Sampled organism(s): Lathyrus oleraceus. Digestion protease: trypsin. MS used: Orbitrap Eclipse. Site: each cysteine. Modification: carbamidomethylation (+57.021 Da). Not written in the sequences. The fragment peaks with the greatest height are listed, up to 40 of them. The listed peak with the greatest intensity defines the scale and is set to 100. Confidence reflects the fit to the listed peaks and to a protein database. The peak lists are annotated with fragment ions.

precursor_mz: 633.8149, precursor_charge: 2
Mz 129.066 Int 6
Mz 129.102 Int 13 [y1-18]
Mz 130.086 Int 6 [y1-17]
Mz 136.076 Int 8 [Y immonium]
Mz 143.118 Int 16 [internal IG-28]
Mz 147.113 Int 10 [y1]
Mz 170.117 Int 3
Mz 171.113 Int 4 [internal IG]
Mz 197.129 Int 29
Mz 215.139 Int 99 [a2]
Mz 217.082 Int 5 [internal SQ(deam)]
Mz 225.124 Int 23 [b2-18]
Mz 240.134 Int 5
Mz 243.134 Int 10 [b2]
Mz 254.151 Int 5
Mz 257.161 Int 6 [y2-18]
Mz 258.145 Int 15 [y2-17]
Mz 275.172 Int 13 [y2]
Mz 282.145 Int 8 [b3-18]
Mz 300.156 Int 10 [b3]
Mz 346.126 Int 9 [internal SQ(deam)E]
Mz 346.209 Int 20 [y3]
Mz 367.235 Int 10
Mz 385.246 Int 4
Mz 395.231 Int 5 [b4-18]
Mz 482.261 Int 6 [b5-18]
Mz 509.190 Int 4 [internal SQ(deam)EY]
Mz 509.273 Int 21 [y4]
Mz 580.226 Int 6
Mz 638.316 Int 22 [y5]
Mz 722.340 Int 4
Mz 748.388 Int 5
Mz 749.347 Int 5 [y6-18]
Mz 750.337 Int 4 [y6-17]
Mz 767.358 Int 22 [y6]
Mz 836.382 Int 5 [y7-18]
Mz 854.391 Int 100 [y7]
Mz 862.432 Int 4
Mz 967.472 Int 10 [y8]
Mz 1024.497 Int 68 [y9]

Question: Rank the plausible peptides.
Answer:
1. EIGLSQ(deam)EYAQK | near certain

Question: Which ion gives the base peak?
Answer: m/z 854.391 is due to y7, that is, the last 7 residues (SQEYAQK), charge 1+.